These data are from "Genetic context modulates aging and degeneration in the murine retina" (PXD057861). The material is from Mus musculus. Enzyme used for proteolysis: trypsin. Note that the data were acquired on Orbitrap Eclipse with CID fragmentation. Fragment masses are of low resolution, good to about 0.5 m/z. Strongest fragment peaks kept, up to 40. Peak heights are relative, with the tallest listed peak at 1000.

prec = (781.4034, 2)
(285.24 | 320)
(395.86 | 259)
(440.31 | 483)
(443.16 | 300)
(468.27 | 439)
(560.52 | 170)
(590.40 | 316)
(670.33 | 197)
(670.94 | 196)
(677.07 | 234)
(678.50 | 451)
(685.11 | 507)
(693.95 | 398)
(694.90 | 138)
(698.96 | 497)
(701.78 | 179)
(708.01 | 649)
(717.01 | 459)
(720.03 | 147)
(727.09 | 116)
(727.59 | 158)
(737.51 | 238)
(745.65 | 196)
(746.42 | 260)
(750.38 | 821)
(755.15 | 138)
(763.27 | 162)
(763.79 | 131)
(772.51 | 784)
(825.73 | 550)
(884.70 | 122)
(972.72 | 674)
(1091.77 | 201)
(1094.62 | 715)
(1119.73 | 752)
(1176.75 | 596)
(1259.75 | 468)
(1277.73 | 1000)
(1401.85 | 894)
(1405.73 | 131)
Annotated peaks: 285.24 y2 +HE, 443.16 y4 +GT, 590.40 y5 +F, 737.51 y6 +F, 884.70 y7 +F, 1094.62 y9 +PI, 468.27 b1 +[TMTpro]-Y, 678.50 b3 +PI, 825.73 b4 +F, 972.72 b5 +F, 1119.73 b6 +F, 1176.75 b7 +G, 1277.73 b8 +T, 708.01 b9^2+ +H, 1259.75 b8-18, 440.31 a1, 1091.77 a6, 772.51 precursor-18^2+
Proposed peptide: [TMTpro]-YPIFFFGTHE
Est. probability: 99%
PTMs: a TMTpro tag on the N-terminus
Formula: C72[13C]7H105N13[15N]2O18
Theoretical neutral mass: 1560.7938 Da
Precursor error: -1.0 ppm
Bonds covered: 8 of 9
Order not shown by the fragments: P2-I3